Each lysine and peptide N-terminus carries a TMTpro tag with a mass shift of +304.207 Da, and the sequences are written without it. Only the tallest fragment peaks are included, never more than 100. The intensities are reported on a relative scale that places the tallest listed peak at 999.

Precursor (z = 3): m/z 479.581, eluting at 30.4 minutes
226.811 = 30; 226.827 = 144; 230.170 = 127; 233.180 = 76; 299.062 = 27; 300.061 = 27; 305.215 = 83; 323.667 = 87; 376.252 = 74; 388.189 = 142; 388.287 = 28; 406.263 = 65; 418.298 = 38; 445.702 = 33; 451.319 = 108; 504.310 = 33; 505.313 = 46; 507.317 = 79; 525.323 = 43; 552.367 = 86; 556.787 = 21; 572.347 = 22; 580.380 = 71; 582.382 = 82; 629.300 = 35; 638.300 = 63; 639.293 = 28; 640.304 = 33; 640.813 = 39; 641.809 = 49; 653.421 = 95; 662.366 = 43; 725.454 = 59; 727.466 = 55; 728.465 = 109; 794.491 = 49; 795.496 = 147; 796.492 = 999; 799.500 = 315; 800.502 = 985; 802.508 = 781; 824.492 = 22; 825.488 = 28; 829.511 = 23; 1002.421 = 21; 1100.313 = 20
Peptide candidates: {"IEDEGERER": "highly likely, 90%"}
Mods: only the fixed ones
Molecular formula: C52[13C]7H98N16[15N]2O23
Share of listed intensity explained: 9%
Bond coverage: 4 of 8
From protein: Ribonuclease G (cafA, Q6MGS1)
Residues: 160-168
Observed mass: 1435.721 Da
What each peak is: 305.215 (cleaved tag); 323.667 (y_5(2+)); 388.189 (y_6(2+)); 418.298 (b_1); 445.702 (y_7(2+)); 629.300 (y_5-17); 662.366 (b_3); 1002.421 (y_8-17)

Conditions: Species of origin: Bdellovibrio bacteriovorus HD100. Experimental condition: strain: HD100 and K-12 MG1655; material: cell pellet; genotype: wild type; medium: Ca/HEPES buffer. Protease for the digest: trypsin. The experiment used Orbitrap Fusion Lumos as its mass spectrometer.